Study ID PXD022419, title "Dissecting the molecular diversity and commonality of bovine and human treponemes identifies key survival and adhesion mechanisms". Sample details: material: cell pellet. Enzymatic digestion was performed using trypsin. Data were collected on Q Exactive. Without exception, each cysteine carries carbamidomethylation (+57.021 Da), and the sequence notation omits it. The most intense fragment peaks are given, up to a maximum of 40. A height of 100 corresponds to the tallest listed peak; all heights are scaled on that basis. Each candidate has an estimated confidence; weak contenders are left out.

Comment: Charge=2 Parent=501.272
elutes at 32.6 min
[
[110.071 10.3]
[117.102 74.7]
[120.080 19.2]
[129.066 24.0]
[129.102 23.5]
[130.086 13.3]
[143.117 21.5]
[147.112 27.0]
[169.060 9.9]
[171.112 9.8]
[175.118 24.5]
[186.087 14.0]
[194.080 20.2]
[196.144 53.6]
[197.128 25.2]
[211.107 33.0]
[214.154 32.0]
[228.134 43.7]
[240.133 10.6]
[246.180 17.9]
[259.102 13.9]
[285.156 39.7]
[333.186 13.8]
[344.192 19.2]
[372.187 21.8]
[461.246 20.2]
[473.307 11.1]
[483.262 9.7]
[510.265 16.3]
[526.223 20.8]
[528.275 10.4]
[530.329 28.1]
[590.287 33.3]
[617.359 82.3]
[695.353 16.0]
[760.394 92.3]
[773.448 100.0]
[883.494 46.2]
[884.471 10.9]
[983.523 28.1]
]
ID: QIGLEQASR, probability 0.99
PTMs: none | Elemental formula: C41H72N14O15 | Calculated mass: 1000.5302 Da | Share of listed intensity explained: 21% | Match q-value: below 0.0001 | Protein: HTH cro/C1-type domain-containing protein (HMPREF9195_02266, A0AA87TE20) | Protein positions: 16-24 | Residues whose order the peaks leave open: Q1-I2, G3-L4, A7-S8
Identified fragments: y7 = 760.394, y5 = 590.287, a2 = 214.154, y1 = 175.118, y7-NH3 2+ = 372.187, y4 = 461.246, y3 = 333.186
Another precursor seems to contribute: VQGVSGGGLVK (2+), giving y1 = 147.112, b2 = 228.134, y2 = 246.180, b3 = 285.156, y5 = 473.307, b6 = 528.275, y6 = 530.329, y7 = 617.359, y9 = 773.448